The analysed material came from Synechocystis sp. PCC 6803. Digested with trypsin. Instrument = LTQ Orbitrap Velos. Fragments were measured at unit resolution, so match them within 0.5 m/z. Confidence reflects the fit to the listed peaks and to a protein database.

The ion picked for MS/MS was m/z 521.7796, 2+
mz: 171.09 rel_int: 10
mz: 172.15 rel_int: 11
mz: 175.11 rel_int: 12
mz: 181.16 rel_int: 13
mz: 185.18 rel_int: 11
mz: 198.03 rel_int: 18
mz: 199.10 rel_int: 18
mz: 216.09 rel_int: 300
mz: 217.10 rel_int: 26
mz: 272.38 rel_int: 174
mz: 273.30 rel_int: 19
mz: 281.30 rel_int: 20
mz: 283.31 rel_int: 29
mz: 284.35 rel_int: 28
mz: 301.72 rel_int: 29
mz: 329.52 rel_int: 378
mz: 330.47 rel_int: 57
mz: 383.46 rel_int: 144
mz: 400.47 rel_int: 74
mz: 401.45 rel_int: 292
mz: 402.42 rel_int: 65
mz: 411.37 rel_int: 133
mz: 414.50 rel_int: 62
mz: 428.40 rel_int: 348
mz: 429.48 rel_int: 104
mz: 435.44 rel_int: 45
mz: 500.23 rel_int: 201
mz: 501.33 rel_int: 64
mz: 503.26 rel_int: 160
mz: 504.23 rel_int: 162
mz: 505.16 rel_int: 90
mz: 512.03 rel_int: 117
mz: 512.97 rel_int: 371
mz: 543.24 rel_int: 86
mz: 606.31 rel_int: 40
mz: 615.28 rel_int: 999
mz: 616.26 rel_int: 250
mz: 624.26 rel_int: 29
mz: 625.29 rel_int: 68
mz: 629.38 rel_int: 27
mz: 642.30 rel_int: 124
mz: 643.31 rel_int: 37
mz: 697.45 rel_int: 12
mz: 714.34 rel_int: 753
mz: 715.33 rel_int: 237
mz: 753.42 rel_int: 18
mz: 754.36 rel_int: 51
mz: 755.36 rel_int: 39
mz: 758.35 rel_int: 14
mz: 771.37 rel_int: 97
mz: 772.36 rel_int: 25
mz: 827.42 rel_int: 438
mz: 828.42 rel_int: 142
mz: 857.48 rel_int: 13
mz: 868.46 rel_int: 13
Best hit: TNLVDVEPR (prob. 99%)
PTMs: none
Calculated monoisotopic mass: 1041.5455 Da
Precursor error: -0.8 ppm
Intensity explained: 67%
Backbone bonds with an ion: 7 of 8
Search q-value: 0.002
Termini: one end was not made by the enzyme
Peak labels:
y5	615.28
y6	714.34
y7	827.42
parent-H2O²⁺	512.97
b4	428.40
b2	216.09
y5+i	616.26
y6+i	715.33
y4	500.23
y7+i	828.42
b6	642.30
b4+i	429.48
b7	771.37
b5	543.24
b6-NH3	625.29
y4+i	501.33
b7-NH3	754.36
b6+i	643.31
b6-H2O	624.26
b7+i	772.36
b2-H2O	198.03
b8	868.46
y1	175.11